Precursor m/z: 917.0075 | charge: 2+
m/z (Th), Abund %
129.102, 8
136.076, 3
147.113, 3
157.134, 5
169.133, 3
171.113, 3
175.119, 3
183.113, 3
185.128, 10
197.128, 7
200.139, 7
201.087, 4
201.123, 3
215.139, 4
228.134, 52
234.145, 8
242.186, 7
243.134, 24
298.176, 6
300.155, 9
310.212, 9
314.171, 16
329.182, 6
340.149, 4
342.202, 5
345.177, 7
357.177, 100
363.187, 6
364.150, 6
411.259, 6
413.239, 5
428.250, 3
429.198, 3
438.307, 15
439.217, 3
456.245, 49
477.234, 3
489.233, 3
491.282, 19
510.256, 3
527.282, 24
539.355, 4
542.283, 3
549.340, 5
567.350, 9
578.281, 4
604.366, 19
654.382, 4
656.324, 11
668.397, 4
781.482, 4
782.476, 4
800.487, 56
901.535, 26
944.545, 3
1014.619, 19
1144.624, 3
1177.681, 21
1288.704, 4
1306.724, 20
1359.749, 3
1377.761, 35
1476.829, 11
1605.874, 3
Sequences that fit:
#1 [Carbamyl]-ALEVAEYLTPVLKESK: 0.99
Mods: carbamylation on the N-terminus
Elemental formula: C83H137N19O27
Calculated mass: 1831.9931 Da
Matched intensity: 89%
From protein: Ubiquitin-like-conjugating enzyme ATG3 (ATG3, Q9NT62)
Organism: Homo sapiens
Explained peaks:
357.177	b3
800.487	y7
228.134	b2
456.245	b4
1377.761	y12
901.535	y8
243.134	int(LE)
527.282	b5
1177.681	y10
1306.724	y11
491.282	y4
604.366	y5
1014.619	y9
438.307	int(PVLK)
656.324	b6
1476.829	y13
300.155	int(EVA)
310.212	int(PVL)
567.350	int(PVLKE)
234.145	y2
129.102	y1-H2O
200.139	a2
197.128	int(PV)
242.186	int(LK)
345.177	y3-H2O
364.150	int(AEY)
329.182	a3
411.259	int(LTPV)
298.176	int(TPV)
363.187	y3
342.202	int(LEV)
413.239	int(LEVA)
1288.704	y11-H2O
654.382	int(PVLKES)
782.476	y7-H2O
201.087	int(AE)
215.139	int(LT)
136.076	imm Y
171.113	int(VA)
477.234	int(AEYL)
429.198	int(EVAE)
1605.874	y14
147.113	y1
169.133	int(PV-CO)
428.250	a4
1359.749	y12-H2O

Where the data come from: organism=Homo sapiens. Sample details: clinical group: histologically normal; time: fetal; material: testis; extract: basic reversed-phase peptide fractionation; method: basic reversed-phase fractionation, LTQ Orbitrap Elite; fraction: 22. Proteins were cut into peptides with trypsin. Fragmentation | HCD.